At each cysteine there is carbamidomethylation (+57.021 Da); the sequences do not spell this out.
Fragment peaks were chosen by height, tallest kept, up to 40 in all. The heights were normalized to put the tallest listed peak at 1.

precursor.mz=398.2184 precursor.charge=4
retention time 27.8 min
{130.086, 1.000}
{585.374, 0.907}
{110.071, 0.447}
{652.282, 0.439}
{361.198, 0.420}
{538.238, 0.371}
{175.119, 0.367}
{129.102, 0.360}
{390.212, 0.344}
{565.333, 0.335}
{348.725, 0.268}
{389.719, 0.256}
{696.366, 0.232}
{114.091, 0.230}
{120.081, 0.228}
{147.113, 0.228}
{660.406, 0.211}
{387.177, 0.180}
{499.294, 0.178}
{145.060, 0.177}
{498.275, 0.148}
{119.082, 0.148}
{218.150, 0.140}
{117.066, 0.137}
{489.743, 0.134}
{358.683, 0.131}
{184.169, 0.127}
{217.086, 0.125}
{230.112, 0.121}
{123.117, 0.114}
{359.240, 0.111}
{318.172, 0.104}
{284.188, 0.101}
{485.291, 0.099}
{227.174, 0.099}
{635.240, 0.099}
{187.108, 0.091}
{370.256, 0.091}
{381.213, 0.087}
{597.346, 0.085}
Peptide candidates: {"RLGATIDVEHSHVR": "strong, 90%"}
Modifications: none
Elemental formula: C67H112N24O21
Precursor error: +0.7 ppm
Explained intensity: 15%
Cleavages seen: 5 of 13
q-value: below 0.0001
Neutral mass: 1588.844 Da
Order not fixed by the main ion series: R1-T5, D7-E9, S11-V13
Annotated peaks: y(1) at 175.119; y(4) at 498.275; y(5)^2 at 318.172; y(8)^2 at 489.743; b(5) at 499.294; imm H at 110.071

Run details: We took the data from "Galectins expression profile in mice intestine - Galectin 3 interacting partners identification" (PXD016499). Material from Mus musculus was analysed. Peptides were generated by digestion with trypsin. Fragmented by HCD.